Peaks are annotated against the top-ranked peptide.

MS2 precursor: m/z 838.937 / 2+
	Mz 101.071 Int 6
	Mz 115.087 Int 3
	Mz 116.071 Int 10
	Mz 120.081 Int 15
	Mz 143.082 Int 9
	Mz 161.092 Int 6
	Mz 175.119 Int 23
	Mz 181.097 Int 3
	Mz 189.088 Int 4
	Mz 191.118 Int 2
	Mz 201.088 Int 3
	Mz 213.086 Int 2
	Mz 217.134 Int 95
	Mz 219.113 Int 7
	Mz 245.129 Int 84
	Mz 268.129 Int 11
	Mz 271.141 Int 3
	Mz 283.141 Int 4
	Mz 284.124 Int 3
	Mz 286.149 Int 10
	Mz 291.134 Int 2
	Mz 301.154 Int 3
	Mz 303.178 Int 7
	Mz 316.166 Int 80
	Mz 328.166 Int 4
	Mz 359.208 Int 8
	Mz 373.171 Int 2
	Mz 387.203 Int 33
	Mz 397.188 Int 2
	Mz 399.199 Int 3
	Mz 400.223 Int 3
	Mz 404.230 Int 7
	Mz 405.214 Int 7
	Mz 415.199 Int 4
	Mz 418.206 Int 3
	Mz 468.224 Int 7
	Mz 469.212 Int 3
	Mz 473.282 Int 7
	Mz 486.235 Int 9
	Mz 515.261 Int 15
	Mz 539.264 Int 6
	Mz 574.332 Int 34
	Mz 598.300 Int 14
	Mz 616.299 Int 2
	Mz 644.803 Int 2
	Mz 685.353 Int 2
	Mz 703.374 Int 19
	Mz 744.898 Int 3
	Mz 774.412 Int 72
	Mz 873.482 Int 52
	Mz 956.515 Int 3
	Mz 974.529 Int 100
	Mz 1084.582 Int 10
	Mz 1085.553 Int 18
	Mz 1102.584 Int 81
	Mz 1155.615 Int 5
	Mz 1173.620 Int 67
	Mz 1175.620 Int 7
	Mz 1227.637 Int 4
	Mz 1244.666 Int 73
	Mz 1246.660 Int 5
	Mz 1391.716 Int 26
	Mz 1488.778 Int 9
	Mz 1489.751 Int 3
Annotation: y(1)+ 175.119, y(2)+ 303.178, y(4)+ 473.282, y(5)+ 574.332, y(6)+ 703.374, y(7)+ 774.412, y(8)+ 873.482, y(9)+ 974.529, y(10)+ 1102.584, y(11)+ 1173.620, y(12)+ 1244.666, y(13)+ 1391.716, y(14)+ 1488.778, y(14)++ 744.898, b(2)+ 189.088, y(2)-NH3+ 286.149, y(9)-H2O+ 956.515, y(10)-H2O+ 1084.582, y(10)-NH3+ 1085.553, y(11)-H2O+ 1155.615, y(12)-NH3+ 1227.637, b(3)-H2O+ 268.129, b(4)-H2O+ 415.199, b(5)-H2O+ 486.235, a(2)+ 161.092, int. AA-CO 115.087, int. AA 143.082, int. FA-CO 191.118, int. AE 201.088, int. PF-CO 217.134, int. FA 219.113, int. PF 245.129, int. AAQ 271.141, int. AQT-H2O 283.141, int. AQT 301.154, int. PFA 316.166, int. AETA 373.171, int. PFAA 387.203, int. AQTV 400.223, int. FAAQ 418.206, int. PFAAQ 515.261, imm Q 101.071, imm F 120.081
Sequence: STPFAAQTVAETAVQR, probability 0.99
Monoisotopic mass: 1675.8529 Da
Explained intensity: 91%
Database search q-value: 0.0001
Protein: Small ribosomal subunit protein uS11 (rpsK, A0AA87NTY6)
Location: 56-71
Neutral mass: 1675.859 Da

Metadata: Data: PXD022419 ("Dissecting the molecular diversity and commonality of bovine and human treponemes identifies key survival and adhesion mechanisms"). The peptides come from proteins digested with trypsin. The experiment used Q Exactive as its mass spectrometer.